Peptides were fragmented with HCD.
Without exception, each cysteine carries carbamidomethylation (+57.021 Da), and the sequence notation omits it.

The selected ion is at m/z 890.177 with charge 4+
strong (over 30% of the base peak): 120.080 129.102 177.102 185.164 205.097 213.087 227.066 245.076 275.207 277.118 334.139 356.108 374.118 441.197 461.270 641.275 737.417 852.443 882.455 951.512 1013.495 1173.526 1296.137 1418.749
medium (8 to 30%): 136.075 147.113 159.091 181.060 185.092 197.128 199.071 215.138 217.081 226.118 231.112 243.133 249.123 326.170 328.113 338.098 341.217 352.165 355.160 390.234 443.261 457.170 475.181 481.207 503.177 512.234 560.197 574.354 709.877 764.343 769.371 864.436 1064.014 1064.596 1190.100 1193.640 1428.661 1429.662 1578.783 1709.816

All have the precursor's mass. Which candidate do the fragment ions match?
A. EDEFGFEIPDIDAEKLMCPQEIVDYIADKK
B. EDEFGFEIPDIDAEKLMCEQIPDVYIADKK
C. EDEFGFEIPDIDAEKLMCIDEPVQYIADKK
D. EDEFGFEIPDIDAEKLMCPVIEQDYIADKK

Answer: A
Counting the matched b and y ions gives 18 for A, 16 for B, 15 for C and 16 for D.

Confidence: 99%
Ion assignments: immonium F (120.080) | y1-H2O (129.102) | immonium Y (136.075) | y1 (147.113) | internal FG-CO (177.102) | internal PD-CO (185.092) | internal FG (205.097) | internal PD (213.087) | internal EI-CO (215.138) | a2 (217.081) | internal PQ (226.118) | b2-H2O (227.066) | internal EI (243.133) | b2 (245.076) | internal EF-CO (249.123) | y2 (275.207) | internal EF (277.118) | internal IPD (326.170) | internal EFG (334.139) | internal FGF (352.165) | internal PQE (355.160) | b3-H2O (356.108) | b3 (374.118) | y3 (390.234) | internal PDID (441.197) | y4-H2O (443.261) | y4 (461.270) | internal EFGF (481.207) | b4-H2O (503.177) | internal PDIDA (512.234) | b5-H2O (560.197) | y5 (574.354) | internal PDIDAE (641.275) | y12²⁺ (709.877) | y6 (737.417) | y7 (852.443) | y8 (951.512) | y9 (1064.596) | y20²⁺ (1190.100) | y10 (1193.640) | y22²⁺ (1296.137) | y12 (1418.749) | y13 (1578.783) | y14 (1709.816)